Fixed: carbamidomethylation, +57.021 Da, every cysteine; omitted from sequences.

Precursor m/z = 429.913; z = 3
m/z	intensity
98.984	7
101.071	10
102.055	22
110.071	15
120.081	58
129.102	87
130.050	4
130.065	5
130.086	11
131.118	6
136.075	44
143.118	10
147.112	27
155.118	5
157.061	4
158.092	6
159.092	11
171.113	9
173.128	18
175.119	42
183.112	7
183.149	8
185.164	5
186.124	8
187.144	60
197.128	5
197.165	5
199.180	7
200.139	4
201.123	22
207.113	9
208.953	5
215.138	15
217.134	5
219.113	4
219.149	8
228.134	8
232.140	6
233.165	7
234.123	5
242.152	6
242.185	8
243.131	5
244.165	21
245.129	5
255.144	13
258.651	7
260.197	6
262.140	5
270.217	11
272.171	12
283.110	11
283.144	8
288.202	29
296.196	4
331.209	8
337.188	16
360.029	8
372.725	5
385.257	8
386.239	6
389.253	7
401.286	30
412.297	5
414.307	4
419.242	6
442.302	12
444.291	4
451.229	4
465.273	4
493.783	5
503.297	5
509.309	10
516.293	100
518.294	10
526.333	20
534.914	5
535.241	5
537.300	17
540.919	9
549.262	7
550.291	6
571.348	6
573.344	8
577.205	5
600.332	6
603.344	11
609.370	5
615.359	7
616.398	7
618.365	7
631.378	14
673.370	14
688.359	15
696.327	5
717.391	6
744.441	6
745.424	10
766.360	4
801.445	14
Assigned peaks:
  187.14 a2
  175.12 y1
  102.06 Imm-E
  537.30 y10^2
  215.14 b2
  688.36 y6
  801.45 y7
  331.21 y3
  158.09 y1-NH3
  232.14 y2
  493.78 y9^2
  197.13 b2-H2O
  444.29 y4
  465.27 y8^2
Leading candidate: TLSGKLDEIVGR
Confidence: 99%
Explained intensity: 18%
Bonds covered: 9 of 11
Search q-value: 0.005
Neutral mass: 1286.717 Da
Order taken from the database: T1-L2, D7-E8
Apparently also in the isolation window: KLAVNM[Oxidation]VPFPR/3 at m/z 429.91, with b2 242.19, y2 272.17, y4 516.29, b5 526.33, y5 615.36, b6 673.37

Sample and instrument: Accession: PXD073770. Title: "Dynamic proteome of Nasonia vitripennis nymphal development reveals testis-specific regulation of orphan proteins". Organism(s): Nasonia vitripennis. Cleavage enzyme: trypsin. Instrument: Q Exactive HF.